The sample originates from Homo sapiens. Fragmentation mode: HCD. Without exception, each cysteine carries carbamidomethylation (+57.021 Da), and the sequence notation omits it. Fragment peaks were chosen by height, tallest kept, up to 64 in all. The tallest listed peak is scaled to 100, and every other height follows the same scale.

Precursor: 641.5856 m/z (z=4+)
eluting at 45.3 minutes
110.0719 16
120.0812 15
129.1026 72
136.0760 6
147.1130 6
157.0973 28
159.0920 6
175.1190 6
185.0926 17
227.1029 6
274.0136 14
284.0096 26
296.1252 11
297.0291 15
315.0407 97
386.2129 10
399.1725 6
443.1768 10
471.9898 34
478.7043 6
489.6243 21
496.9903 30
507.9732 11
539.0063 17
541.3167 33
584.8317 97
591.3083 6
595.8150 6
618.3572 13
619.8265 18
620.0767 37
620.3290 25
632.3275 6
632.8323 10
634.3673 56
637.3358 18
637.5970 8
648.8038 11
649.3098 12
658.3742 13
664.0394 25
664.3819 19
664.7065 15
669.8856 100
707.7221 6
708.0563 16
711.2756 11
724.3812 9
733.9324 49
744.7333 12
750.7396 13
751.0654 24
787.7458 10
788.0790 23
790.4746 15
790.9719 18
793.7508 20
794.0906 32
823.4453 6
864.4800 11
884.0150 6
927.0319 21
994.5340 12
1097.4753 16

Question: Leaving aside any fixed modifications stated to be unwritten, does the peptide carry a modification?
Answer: No.

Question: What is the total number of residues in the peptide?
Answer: 24 residues long.

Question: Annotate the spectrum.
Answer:
m/z 669.8856: y14^2
m/z 584.8317: y12^2
m/z 634.3673: y13^2
m/z 733.9324: y15^2
m/z 620.0767: y23^4 iso1
m/z 541.3167: y11^2
m/z 794.0906: y22^3 iso1
m/z 157.0973: a2
m/z 620.3290: y23^4 iso2
m/z 664.0394: y19^3
m/z 927.0319: y18^2
m/z 489.6243: y15^3
m/z 793.7508: y22^3
m/z 790.9719: y16^2 iso1
m/z 619.8265: y23^4
m/z 637.3358: precursor-NH3^4
m/z 185.0926: b2
m/z 110.0719: immonium H
m/z 1097.4753: b9
m/z 790.4746: y16^2
m/z 750.7396: y21^3
m/z 618.3572: y18^3
m/z 649.3098: b11^2 iso1
m/z 711.2756: b6
m/z 648.8038: b11^2
m/z 296.1252: b3-H2O
m/z 386.2129: y4
m/z 443.1768: b4
m/z 724.3812: y7-NH3
m/z 175.1190: y1
m/z 159.0920: immonium W
m/z 227.1029: int(PE)
m/z 707.7221: y20^3

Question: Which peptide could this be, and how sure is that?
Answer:
1. SPEEMHSWIKAVSGAIVAQRGPGR [0.99]